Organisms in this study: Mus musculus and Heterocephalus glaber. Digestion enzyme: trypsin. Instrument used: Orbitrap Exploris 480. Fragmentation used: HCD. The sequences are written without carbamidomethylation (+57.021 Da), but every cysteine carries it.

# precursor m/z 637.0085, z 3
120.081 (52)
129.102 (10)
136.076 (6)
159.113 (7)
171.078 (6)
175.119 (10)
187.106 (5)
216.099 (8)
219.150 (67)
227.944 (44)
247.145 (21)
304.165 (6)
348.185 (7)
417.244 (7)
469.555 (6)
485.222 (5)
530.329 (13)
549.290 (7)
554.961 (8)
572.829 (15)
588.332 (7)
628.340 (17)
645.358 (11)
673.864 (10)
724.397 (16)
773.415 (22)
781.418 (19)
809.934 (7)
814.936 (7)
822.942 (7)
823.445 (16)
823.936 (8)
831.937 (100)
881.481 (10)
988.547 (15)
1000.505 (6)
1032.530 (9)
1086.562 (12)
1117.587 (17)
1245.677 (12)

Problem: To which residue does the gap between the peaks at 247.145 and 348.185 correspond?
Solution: Taking the difference yields 101.040, in agreement with threonine (T), residue mass 101.048.

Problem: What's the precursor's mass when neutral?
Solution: The neutral mass is 1908.004 Da, from (m/z − 1.00728) × 3.

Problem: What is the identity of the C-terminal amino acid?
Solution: Arginine (R).

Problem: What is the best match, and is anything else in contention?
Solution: FVTNTTKESKQDLLER, 99%

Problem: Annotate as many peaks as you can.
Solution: {"y1": 175.119, "y2": 304.165, "y3": 417.244, "y4": 530.329, "y5": 645.358, "y6": 773.415, "y8": 988.547, "y9": 1117.587, "y10": 1245.677, "y11 2+": 673.864, "y12 2+": 724.397, "y13 2+": 781.418, "y14 2+": 831.937, "y14 3+": 554.961, "y15 2+": 881.481, "b2": 247.145, "b3": 348.185, "y5-NH3": 628.340, "y14-H2O 2+": 822.942, "a2": 219.150, "int. TN": 216.099, "immonium F": 120.081}